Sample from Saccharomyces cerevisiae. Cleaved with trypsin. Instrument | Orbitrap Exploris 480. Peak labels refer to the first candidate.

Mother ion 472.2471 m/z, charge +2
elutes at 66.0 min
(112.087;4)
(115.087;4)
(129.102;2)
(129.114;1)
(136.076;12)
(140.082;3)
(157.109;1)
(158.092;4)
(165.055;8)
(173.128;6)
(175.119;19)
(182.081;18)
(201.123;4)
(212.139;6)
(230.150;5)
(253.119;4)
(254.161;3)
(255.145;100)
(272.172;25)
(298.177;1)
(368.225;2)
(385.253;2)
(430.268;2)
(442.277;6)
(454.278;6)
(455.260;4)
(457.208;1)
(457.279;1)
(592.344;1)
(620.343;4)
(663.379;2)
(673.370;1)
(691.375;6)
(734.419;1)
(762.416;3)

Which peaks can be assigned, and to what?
{"Imm-Y": 136.08, "y1": 182.08, "y2": 253.12, "b5": 457.28, "a6": 592.34, "b6": 620.34, "b7-18": 673.37, "b7": 691.38, "a8": 734.42, "b8": 762.42}

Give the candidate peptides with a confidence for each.
KAGISYAAY
Est. probability: 99%
Other contenders: none

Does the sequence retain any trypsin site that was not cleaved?
The number of missed sites is 1: after K1.

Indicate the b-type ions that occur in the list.
b5, b6, b7 and b8.

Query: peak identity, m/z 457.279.
m/z 457.279 = b5; the first 5 residues (KAGIS), charge 1+.

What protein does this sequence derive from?
ATP synthase subunit epsilon, mitochondrial (ATP15, P21306), residues 6 to 14.